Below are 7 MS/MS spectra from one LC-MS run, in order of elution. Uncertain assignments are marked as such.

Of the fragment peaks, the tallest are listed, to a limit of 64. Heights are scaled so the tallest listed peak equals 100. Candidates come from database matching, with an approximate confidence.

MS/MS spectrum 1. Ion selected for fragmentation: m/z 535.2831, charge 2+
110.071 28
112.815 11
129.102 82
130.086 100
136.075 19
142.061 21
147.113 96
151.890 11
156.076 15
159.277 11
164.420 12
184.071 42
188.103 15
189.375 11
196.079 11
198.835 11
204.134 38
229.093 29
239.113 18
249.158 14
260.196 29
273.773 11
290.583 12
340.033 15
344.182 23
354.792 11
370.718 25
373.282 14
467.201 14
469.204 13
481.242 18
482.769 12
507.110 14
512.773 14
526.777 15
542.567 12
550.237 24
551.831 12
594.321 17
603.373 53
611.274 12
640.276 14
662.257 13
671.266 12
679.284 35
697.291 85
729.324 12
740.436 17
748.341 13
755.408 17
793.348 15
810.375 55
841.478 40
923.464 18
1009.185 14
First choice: [Carbamidomethyl]-GNTHTEILK [likely, 70%] / anything else [unlikely, 30%]
Annotated peaks: 130.086 -> y_1-17 | 147.113 -> y_1 | 697.291 -> b_6 | 129.102 -> y_1-18 | 810.375 -> b_7 | 603.373 -> y_5 | 841.478 -> y_7 | 679.284 -> b_6-18 | 260.196 -> y_2 | 229.093 -> b_2 | 110.071 -> immonium H | 370.718 -> y_6^2 | 550.237 -> b_5-18 | 344.182 -> int TEI | 923.464 -> b_8 | 481.242 -> int HTEI | 239.113 -> int TH | 740.436 -> y_6 | 793.348 -> b_7-17 | 526.777 -> parent-17^2 | 467.201 -> b_4 | 373.282 -> y_3 | 469.204 -> int THTE

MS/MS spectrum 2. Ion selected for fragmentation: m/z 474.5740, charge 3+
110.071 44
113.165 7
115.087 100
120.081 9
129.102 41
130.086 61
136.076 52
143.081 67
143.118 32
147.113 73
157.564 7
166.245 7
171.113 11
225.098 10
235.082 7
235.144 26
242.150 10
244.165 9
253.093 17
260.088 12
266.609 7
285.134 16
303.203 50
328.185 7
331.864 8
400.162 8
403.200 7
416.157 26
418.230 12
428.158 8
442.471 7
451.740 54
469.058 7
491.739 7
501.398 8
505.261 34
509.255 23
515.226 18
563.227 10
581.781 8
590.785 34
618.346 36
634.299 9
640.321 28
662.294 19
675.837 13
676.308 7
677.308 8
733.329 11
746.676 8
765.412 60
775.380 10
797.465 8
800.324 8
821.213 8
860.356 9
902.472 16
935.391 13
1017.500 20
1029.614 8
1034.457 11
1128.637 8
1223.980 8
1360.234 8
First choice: AAVYN[Deamidated]HFISDGVK [confident, 99%]
Error: +1.0 ppm
Explained intensity: 78%
Backbone bonds with an ion: 11 of 12
Annotated peaks: 115.087 -> a_2 | 147.113 -> y_1 | 143.081 -> b_2 | 130.086 -> y_1-17 | 765.412 -> y_7 | 451.740 -> y_8^2 | 136.076 -> immonium Y | 303.203 -> y_3 | 110.071 -> immonium H | 129.102 -> y_1-18 | 618.346 -> y_6 | 505.261 -> y_5 | 590.785 -> y_10^2 | 143.118 -> int AV-28 | 640.321 -> y_11^2 | 416.157 -> int YN[Deamidated]H | 509.255 -> y_9^2 | 1017.500 -> y_9 | 515.226 -> int VYN[Deamidated]H | 253.093 -> int N[Deamidated]H | 902.472 -> y_8 | 285.134 -> int HF | 675.837 -> y_12^2 | 260.088 -> int SDG | 418.230 -> y_4 | 171.113 -> int AV | 225.098 -> int N[Deamidated]H-28 | 563.227 -> int YN[Deamidated]HF | 242.150 -> b_3 | 120.081 -> immonium F | 581.781 -> y_10-18^2 | 400.162 -> int N[Deamidated]HF

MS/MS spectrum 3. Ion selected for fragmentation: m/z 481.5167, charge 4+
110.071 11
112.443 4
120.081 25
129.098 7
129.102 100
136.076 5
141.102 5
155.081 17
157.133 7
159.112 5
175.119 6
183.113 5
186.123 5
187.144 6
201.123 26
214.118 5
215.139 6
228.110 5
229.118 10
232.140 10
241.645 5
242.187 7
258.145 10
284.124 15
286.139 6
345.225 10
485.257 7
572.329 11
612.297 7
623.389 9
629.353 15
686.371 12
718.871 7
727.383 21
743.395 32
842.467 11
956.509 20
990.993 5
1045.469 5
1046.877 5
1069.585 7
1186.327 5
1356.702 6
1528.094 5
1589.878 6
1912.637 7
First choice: VELKPGETLNVNFH[Carbamidomethyl]LR [possible, 45%] / anything else [possible, 55%]
Annotated peaks: 743.395 -> y_5 | 201.123 -> a_2 | 120.081 -> immonium F | 727.383 -> y_12^2 | 956.509 -> y_7 | 284.124 -> int PGE | 629.353 -> y_4 | 110.071 -> immonium H | 842.467 -> y_6 | 229.118 -> b_2 | 612.297 -> int PGETLN | 718.871 -> y_12-17^2 | 485.257 -> y_12^3 | 1069.585 -> y_8 | 1356.702 -> y_11 | 175.119 -> y_1 | 241.645 -> y_3^2

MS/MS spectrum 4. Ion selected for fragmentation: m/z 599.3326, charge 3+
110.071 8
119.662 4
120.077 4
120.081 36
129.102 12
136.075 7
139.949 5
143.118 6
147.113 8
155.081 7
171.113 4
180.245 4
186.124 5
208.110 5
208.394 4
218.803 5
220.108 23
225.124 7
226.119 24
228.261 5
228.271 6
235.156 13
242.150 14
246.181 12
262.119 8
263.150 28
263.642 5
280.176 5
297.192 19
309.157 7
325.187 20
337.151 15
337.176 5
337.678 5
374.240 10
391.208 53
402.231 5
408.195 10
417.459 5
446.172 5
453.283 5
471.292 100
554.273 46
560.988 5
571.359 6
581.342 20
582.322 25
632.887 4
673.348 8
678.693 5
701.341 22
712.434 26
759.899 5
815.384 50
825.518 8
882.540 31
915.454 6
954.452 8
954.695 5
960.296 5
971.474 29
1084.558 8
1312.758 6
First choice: [Delta:H(2)C(2)]-VHQYFNVGLIQPGAVK [probable, 90%]
Error: -1.2 ppm
Explained intensity: 74%
Backbone bonds with an ion: 12 of 15
Annotated peaks: 471.292 -> y_5 | 391.208 -> b_3 | 815.384 -> b_6 | 554.273 -> b_4 | 120.081 -> immonium F | 882.540 -> y_9 | 971.474 -> b_8 | 263.150 -> b_2 | 712.434 -> y_7 | 582.322 -> y_6-17 | 226.119 -> int QP | 701.341 -> b_5 | 325.187 -> int PGAV | 242.150 -> int IQ | 235.156 -> a_2 | 246.181 -> y_2 | 129.102 -> y_1-18 | 408.195 -> b_6^2 | 374.240 -> y_4 | 1084.558 -> b_9 | 147.113 -> y_1 | 825.518 -> y_8 | 673.348 -> a_5 | 110.071 -> immonium H | 262.119 -> int FN | 954.452 -> b_8-17 | 136.075 -> immonium Y | 155.081 -> int PG | 143.118 -> int GL-28 | 171.113 -> int GL

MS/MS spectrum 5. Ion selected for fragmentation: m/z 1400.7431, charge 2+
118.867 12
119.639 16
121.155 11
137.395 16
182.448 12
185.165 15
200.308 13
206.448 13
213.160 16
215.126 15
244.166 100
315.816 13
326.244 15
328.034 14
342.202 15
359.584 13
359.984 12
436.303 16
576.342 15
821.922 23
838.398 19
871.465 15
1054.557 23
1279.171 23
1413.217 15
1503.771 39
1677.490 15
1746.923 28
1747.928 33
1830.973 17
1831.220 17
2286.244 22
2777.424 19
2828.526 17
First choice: IVLLDESFHPLNELVPLVYVEDPK plus a sodium ion in place of a proton (+21.982 Da), site not determined [possible, 40%] / anything else [possible, 60%]
Annotated peaks: 244.166 -> y_2 | 1747.928 -> y_15 iso1 | 1746.923 -> y_15 | 1054.557 -> b_9 | 1279.171 -> b_22^2 | 821.922 -> b_14^2 | 213.160 -> b_2 | 871.465 -> b_15^2 | 342.202 -> int LLD | 326.244 -> b_3 | 185.165 -> a_2

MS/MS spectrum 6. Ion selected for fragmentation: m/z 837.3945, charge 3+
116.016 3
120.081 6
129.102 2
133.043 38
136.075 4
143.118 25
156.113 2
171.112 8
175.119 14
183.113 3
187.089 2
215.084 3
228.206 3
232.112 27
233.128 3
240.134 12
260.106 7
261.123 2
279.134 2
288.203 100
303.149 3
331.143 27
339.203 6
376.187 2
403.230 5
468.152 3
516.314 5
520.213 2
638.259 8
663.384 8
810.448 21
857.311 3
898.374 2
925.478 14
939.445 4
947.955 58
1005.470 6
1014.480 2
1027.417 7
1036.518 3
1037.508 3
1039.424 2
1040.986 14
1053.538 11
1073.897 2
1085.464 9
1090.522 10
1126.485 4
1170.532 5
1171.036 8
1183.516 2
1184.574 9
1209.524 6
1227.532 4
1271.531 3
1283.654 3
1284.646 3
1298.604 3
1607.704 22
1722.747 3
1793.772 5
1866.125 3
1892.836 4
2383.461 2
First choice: GIC[Carbamidomethyl]VADPYEVTVMQDFFIDLR with a sodium ion in place of a proton (+21.982 Da) (unlocalised) [probable, 90%]
Annotated peaks: 288.203 -> y_2 | 133.043 -> immonium C(cam) | 331.143 -> b_3 | 232.112 -> int C[Carbamidomethyl]V-28 | 143.118 -> a_2 | 810.448 -> y_6 | 925.478 -> y_7 | 175.119 -> y_1 | 1040.986 -> y_17^2 | 1053.538 -> y_8 | 1090.522 -> y_18^2 | 1184.574 -> y_9 | 1171.036 -> y_19^2 iso1 | 638.259 -> b_6 | 663.384 -> y_5 | 171.112 -> b_2 | 260.106 -> int C[Carbamidomethyl]V | 1027.417 -> b_9 | 1005.470 -> y_16^2 | 120.081 -> immonium F | 1209.524 -> b_11-18 | 516.314 -> y_4 | 403.230 -> y_3 | 1170.532 -> y_19^2 | 136.075 -> immonium Y | 1126.485 -> b_10 | 1227.532 -> b_11 | 1036.518 -> y_8-17 | 468.152 -> int C[Carbamidomethyl]VAD[Cation:Na] | 303.149 -> a_3 | 1283.654 -> y_10 | 233.128 -> int PY-28 | 898.374 -> b_8 | 376.187 -> int FID | 261.123 -> int PY

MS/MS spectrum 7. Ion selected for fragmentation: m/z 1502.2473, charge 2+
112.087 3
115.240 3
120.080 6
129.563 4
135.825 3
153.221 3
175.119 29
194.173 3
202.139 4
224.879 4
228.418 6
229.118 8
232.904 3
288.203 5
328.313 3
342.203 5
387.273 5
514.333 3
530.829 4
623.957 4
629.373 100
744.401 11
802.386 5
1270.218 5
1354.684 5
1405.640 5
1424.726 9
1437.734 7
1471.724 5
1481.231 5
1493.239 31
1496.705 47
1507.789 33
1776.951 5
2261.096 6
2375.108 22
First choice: EVIFNSLLC[Carbamidomethyl]PSVDFVFLGAEDGGQVLR with a sodium ion in place of a proton (+21.982 Da) (unlocalised) [possible, 40%] / anything else [possible, 60%]
Annotated peaks: 629.373 -> y_6 | 1496.705 -> b_13 | 1507.789 -> y_14 | 1493.239 -> parent-18^2 | 175.119 -> y_1 | 2375.108 -> b_21 | 744.401 -> y_7 | 229.118 -> b_2 | 1437.734 -> y_26^2 | 120.080 -> immonium F | 288.203 -> y_2 | 342.203 -> b_3 | 387.273 -> y_3 | 112.087 -> immonium R-17

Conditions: The sample is from Homo sapiens. Experimental condition: strain: TC-71; material: extracellular vesicles from cell culture medium; health: Ewing sarcoma; medium: IMDM with 10% vesicle-depleted fetal bovine serum; time: 24 h conditioning; extract: RIPA lysate, tryptic digest. Cleaved with trypsin. Measurements were performed with Q Exactive as the instrument.